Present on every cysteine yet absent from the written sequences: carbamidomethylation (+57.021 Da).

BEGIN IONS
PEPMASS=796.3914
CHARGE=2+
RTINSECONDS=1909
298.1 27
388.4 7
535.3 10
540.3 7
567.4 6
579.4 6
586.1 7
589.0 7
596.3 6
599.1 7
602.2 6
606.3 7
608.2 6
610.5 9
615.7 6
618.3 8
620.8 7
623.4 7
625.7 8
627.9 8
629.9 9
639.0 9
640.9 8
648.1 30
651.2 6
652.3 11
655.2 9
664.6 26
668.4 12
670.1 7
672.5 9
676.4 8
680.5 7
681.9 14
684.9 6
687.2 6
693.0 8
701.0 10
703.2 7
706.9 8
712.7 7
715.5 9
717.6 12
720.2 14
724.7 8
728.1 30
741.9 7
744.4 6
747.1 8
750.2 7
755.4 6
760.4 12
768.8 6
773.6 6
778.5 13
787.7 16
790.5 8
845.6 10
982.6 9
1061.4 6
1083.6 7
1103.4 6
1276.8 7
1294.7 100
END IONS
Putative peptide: HCPNTHQSVVAVSR
Confidence: almost certain
PTMs: only the fixed ones
Elemental formula: C65H106N24O21S
Calculated mass: 1590.7685 Da
Mass error: -0.2 ppm
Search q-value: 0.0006
From protein: Glycogen debranching enzyme (AGL, A0A6J0UQ06)
Position in protein: 734-747
Measured neutral mass: 1590.768 Da
Order not shown by the fragments: P3-N4, S8-R14
Fragment matches: 298.1 = b2, 639.0 = y12-H2O^2+, 648.1 = y12^2+, 717.6 = y7, 728.1 = y13^2+, 787.7 = precursor-H2O^2+, 845.6 = y8, 982.6 = y9, 1083.6 = y10, 1276.8 = y12-H2O, 1294.7 = y12

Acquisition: Organism(s): Pogona vitticeps. The protease here was trypsin. MS used: Orbitrap Fusion Lumos. Low-resolution MS/MS; allow 0.5 m/z on fragment masses.